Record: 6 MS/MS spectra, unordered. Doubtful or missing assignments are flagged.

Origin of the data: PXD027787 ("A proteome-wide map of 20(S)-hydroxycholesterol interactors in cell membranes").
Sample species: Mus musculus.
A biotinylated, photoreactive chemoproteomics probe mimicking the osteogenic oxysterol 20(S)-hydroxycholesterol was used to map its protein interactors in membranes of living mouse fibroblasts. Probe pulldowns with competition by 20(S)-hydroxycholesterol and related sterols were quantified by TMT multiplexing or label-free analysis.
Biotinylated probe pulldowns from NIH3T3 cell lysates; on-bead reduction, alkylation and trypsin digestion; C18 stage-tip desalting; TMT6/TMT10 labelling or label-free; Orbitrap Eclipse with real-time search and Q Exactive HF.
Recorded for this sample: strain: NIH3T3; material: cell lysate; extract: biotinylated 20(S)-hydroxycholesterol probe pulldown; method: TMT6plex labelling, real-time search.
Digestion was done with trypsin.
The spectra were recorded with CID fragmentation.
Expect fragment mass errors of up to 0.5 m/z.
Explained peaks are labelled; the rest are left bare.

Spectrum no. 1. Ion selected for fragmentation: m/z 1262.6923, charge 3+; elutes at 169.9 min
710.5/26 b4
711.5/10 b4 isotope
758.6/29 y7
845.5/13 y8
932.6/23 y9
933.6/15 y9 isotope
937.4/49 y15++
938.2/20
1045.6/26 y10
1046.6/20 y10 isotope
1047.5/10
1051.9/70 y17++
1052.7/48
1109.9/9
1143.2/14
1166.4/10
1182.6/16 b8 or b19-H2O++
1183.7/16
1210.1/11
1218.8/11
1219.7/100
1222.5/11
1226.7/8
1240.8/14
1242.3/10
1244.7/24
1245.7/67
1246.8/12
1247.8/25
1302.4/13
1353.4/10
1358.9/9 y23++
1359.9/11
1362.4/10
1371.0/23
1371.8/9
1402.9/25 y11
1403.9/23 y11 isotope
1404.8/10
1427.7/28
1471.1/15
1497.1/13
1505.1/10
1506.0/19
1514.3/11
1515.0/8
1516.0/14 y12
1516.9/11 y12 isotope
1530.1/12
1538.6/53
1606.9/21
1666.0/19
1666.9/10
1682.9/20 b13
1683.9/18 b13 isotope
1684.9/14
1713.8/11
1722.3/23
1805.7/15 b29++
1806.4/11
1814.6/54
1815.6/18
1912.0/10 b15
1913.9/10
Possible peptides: {"(+229.16)-IITH(+15.99)PNFNGNTLDNDIMLIK(+229.16)LSSPATLNSR selected as M+2": 0.75, "(+229.16)-IITHPNFNGNTLDNDIM(+15.99)LIK(+229.16)LSSPATLNSR selected as M+2": 0.10}
Too few site-determining ions to place the modification firmly.
Source protein: Trypsin (P00761) | Organism: Sus scrofa | Neutral mass: 3785.055 Da (M+2 peak)

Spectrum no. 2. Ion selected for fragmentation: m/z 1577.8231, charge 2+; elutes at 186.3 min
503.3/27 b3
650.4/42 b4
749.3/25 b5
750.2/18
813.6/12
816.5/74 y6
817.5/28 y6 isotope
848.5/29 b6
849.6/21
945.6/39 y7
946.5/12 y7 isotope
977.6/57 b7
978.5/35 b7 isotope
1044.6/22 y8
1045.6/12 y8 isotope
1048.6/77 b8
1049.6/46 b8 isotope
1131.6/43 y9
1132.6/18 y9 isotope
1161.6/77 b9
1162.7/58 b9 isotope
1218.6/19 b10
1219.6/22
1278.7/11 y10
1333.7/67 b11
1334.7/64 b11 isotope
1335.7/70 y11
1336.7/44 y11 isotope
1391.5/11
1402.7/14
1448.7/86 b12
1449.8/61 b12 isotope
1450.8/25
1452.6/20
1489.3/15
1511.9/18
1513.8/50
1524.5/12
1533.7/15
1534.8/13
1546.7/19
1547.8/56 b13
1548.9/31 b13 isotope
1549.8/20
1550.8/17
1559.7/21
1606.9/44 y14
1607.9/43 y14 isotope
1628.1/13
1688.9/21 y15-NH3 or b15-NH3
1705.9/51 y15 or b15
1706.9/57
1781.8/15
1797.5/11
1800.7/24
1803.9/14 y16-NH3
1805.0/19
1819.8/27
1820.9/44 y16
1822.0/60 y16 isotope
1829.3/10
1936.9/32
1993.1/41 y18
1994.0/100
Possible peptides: {"(+229.16)-SADFVVEAIGDDVGTLGFSVEGPSQAK(+229.16) selected as M+1": 0.98}
Elemental formula: C134[13C]8H223N31[15N]2O47 | Theoretical neutral mass: 3152.6283 Da | Bonds covered: 17 of 26 | Source protein: Filamin-A (Flna, Q8BTM8) | Organism: Mus musculus | Neutral mass: 3153.632 Da (M+1 peak)

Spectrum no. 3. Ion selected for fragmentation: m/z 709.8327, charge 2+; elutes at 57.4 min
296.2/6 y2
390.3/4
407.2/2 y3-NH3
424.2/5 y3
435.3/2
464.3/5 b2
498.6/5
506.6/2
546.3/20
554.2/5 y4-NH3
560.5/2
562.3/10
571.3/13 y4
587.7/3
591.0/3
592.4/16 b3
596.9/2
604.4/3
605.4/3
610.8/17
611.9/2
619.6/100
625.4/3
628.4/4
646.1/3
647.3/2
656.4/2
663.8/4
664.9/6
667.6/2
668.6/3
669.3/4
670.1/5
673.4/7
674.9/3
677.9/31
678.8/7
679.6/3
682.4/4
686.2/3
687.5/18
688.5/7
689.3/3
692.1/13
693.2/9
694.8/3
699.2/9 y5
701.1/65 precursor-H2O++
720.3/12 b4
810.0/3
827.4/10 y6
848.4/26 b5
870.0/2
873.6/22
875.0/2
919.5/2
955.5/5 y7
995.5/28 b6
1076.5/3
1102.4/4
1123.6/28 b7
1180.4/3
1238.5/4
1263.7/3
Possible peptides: {"(+229.16)-SFQQQM(+15.99)QNY": 0.99}
Elemental formula: C58[13C]4H92N15[15N]O20S | Theoretical neutral mass: 1417.6499 Da | Bonds covered: 6 of 8 | Source protein: CD63 antigen (Cd63, P41731) | Organism: Mus musculus | Neutral mass: 1417.651 Da

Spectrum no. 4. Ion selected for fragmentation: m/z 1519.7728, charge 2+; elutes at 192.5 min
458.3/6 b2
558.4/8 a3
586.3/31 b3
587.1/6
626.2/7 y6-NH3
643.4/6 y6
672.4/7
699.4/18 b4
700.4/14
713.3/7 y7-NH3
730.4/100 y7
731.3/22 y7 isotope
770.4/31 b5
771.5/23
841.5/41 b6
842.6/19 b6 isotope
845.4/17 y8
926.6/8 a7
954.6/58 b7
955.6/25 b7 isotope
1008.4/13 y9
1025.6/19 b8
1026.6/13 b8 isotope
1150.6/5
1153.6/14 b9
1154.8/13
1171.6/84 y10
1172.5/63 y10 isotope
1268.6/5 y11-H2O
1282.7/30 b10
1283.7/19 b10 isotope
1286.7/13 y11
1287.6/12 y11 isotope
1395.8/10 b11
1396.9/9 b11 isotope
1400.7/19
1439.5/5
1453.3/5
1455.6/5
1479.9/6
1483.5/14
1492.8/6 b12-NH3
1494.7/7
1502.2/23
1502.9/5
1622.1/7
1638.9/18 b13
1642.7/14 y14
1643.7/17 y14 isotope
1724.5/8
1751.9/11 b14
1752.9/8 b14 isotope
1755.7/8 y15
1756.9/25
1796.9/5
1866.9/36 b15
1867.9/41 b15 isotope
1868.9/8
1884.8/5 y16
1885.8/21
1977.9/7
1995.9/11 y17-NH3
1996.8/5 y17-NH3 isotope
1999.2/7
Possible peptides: {"(+229.16)-VEQIAAIAQELNELDYYDSPSVNAR selected as M+1": 0.99}
Elemental formula: C130[13C]4H210N33[15N]O46 | Theoretical neutral mass: 3036.5243 Da | Bonds covered: 17 of 24 | Source protein: Alpha-actinin-1 (Actn1, Q7TPR4) | Organism: Mus musculus | Neutral mass: 3037.531 Da (M+1 peak)

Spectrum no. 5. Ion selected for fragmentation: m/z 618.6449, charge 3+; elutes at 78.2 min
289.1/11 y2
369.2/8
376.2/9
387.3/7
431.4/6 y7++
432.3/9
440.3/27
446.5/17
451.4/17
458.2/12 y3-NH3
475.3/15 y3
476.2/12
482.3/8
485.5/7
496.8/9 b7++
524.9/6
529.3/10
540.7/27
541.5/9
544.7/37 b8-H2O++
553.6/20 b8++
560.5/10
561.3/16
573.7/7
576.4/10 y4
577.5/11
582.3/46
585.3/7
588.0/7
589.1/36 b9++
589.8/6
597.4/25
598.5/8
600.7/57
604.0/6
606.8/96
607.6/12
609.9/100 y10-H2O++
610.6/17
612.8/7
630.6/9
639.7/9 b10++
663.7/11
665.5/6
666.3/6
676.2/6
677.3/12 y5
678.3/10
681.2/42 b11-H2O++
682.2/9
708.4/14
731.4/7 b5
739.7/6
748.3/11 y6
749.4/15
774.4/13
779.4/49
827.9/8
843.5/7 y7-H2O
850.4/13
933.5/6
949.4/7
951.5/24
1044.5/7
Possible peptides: {"(+229.16)-TSAQNC(+57.02)TLATTWNR selected as M+1": 0.99}
Elemental formula: C74[13C]4H126N23[15N]O26S | Theoretical neutral mass: 1851.9100 Da | Bonds covered: 7 of 13 | Source protein: Large ribosomal subunit protein mL37 (Mrpl37, Q921S7) | Organism: Mus musculus | Neutral mass: 1852.913 Da (M+1 peak)

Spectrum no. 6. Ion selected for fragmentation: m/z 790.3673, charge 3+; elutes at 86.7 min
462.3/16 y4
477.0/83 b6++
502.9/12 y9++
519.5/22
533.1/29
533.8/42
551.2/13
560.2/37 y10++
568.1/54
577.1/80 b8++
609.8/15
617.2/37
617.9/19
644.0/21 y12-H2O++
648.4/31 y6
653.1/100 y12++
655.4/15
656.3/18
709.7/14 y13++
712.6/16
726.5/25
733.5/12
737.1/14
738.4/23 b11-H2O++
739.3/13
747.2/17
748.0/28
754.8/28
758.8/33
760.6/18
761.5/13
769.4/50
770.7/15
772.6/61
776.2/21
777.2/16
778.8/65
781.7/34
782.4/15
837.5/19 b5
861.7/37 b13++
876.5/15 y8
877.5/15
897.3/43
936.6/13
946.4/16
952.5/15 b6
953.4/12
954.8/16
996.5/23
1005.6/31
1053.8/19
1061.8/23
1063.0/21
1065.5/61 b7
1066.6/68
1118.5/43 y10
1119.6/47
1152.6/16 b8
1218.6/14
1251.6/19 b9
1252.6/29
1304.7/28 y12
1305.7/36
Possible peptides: {"(+229.16)-GDRC(+47.98)QDLSVNQDLADTDAR": 0.80}
Neutral mass: 2368.080 Da